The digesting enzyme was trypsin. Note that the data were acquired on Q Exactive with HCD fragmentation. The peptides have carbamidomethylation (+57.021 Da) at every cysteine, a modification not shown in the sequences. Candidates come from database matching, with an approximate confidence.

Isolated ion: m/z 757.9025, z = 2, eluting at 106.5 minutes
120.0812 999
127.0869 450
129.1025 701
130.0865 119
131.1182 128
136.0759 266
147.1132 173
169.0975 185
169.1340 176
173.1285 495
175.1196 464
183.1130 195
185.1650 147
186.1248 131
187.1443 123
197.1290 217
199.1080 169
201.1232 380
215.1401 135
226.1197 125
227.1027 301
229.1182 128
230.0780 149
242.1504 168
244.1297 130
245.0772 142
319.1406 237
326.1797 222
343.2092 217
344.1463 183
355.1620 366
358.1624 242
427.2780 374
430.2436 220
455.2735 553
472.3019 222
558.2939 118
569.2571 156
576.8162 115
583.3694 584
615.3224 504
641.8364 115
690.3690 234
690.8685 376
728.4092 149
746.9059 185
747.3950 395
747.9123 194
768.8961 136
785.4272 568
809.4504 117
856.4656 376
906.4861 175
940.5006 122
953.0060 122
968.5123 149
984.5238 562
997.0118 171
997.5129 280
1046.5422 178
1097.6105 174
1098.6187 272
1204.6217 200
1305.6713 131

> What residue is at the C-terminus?
Arginine (R)

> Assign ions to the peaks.
175.1196 y1 | 343.2092 y3 | 430.2436 y4 | 615.3224 y6 | 728.4092 y7 | 785.4272 y8 | 856.4656 y9 | 984.5238 y10 | 1097.6105 y11 | 319.1406 b3 | 326.1797 y3-NH3 | 242.1504 int(AGL) | 120.0812 F immonium

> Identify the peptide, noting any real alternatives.
FGNVIQAGLGQSPAR (0.99)